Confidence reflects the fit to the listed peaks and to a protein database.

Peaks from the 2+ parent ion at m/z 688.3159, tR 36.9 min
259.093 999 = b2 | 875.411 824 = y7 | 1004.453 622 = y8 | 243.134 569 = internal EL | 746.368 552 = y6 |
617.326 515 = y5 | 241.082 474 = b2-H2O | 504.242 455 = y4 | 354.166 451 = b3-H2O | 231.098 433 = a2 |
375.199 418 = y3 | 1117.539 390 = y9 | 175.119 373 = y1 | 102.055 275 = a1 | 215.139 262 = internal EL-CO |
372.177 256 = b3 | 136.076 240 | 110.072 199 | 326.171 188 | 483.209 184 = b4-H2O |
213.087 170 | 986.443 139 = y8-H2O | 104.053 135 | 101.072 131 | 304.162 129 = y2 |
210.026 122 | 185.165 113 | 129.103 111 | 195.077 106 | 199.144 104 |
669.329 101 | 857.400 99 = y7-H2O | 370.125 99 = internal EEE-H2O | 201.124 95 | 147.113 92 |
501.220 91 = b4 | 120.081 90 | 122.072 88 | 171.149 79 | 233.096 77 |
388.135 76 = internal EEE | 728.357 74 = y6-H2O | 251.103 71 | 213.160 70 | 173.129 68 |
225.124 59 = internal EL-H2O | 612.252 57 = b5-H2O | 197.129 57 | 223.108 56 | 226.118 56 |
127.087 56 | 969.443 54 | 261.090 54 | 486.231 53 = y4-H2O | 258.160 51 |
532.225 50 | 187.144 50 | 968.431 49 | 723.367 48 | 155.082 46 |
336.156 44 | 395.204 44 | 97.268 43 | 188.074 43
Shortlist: {"EELEEELEAER": 0.80, "EELEEEIEAER": 0.20}
Mass alone cannot separate the I and L versions.
Measured neutral mass: 1374.617 Da

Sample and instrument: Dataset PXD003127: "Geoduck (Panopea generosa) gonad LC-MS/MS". Proteomic study of Pacific geoduck clam gonads from males and females sampled at early, middle and late reproductive stages to find protein biomarkers of the reproductive cycle. Each sample was analysed in technical triplicate. The sample: organism: Panopea generosa; material: gonad. The protease used was trypsin. Instrument = Q Exactive; fragmentation = HCD.